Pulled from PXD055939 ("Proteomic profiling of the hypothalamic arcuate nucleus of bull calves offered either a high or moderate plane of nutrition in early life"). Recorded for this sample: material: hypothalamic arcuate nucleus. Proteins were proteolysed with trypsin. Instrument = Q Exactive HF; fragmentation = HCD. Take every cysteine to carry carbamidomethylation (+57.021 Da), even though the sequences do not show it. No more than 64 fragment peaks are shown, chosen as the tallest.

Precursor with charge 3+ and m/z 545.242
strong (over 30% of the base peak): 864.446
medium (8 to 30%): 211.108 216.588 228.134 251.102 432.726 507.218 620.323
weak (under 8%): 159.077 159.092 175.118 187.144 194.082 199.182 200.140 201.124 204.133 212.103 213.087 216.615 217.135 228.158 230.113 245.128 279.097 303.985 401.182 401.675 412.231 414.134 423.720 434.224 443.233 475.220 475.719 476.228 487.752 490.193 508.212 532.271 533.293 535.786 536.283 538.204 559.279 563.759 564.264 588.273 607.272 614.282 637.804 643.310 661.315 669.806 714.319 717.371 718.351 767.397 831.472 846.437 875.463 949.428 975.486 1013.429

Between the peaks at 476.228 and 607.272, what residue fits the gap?
The difference is 131.044, which corresponds to methionine (M), residue mass 131.040.

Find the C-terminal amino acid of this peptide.
That is arginine (R).

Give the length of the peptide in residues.
Its length is 14 residues.

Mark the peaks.
- 175.118: y1+
- 251.102: a2+
- 279.097: b2+
- 401.182: y7++
- 412.231: y4-CH4SO+
- 475.220: y9-CH4SO++
- 475.719: y9-CH4SO++ isotope
- 476.228: y4+
- 490.193: b4-H2O+
- 507.218: y9++
- 563.759: y10++
- 607.272: y5+
- 614.282: y11++
- 669.806: y12-NH3++
- 718.351: b6+
- 949.428: y9-CH4SO+
- 1013.429: y9+

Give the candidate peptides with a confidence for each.
DYQTLPDGHMPGM[+15.9949]R, probability 95%

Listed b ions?
b2 and b6.

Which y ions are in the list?
y1, y4, y5, y7, y9, y10 and y11.

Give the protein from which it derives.
Actin binding LIM protein 1 (ABLIM1, A0A3Q1MQ81), residues 744 to 757.